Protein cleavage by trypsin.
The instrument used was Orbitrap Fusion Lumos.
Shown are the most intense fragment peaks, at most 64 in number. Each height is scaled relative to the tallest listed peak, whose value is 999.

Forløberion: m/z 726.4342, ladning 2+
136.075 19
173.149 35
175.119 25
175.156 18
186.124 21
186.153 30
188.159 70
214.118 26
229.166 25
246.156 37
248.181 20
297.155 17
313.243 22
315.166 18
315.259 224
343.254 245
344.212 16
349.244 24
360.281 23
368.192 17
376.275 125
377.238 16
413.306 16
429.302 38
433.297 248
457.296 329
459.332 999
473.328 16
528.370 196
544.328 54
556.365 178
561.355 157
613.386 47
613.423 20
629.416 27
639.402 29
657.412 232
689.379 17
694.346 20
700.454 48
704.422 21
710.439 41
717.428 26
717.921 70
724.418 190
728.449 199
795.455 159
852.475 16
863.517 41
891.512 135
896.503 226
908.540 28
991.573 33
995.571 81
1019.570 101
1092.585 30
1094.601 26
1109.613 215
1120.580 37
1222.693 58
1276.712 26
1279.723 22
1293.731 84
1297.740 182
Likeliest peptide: (+229.16)-INVTAYQGK(+229.16), 99%
PTMs: a TMT 6/10/11-plex tag on the N-terminus and a TMT 6/10/11-plex tag on K9 | Error: -0.8 ppm | Explained intensity: 65% | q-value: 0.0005 | Measured neutral mass: 1450.854 Da
Peak assignments:
136.075 19 [Y immonium]
173.149 35 [?]
175.119 25 [?]
175.156 18 [?]
186.124 21 [internal NV-CO]
186.153 30 [?]
188.159 70 [?]
214.118 26 [internal NV]
229.166 25 [?]
246.156 37 [?]
248.181 20 [?]
297.155 17 [internal NVT-H2O]
313.243 22 [?]
315.166 18 [internal NVT]
315.259 224 [a1]
343.254 245 [b1]
344.212 16 [?]
349.244 24 [?]
360.281 23 [?]
368.192 17 [?]
376.275 125 [y1]
377.238 16 [?]
413.306 16 [?]
429.302 38 [a2]
433.297 248 [y2]
457.296 329 [b2]
459.332 999 [?]
473.328 16 [?]
528.370 196 [a3]
544.328 54 [y3-NH3]
556.365 178 [b3]
561.355 157 [y3]
613.386 47 [?]
613.423 20 [?]
629.416 27 [a4]
639.402 29 [b4-H2O]
657.412 232 [b4]
689.379 17 [?]
694.346 20 [?]
700.454 48 [a5]
704.422 21 [?]
710.439 41 [b5-H2O]
717.428 26 [precursor-H2O++]
717.921 70 [precursor-NH3++]
724.418 190 [y4]
728.449 199 [b5]
795.455 159 [y5]
852.475 16 [?]
863.517 41 [a6]
891.512 135 [b6]
896.503 226 [y6]
908.540 28 [?]
991.573 33 [a7]
995.571 81 [y7]
1019.570 101 [b7]
1092.585 30 [y8-NH3]
1094.601 26 [?]
1109.613 215 [y8]
1120.580 37 [?]
1222.693 58 [?]
1276.712 26 [?]
1279.723 22 [?]
1293.731 84 [?]
1297.740 182 [?]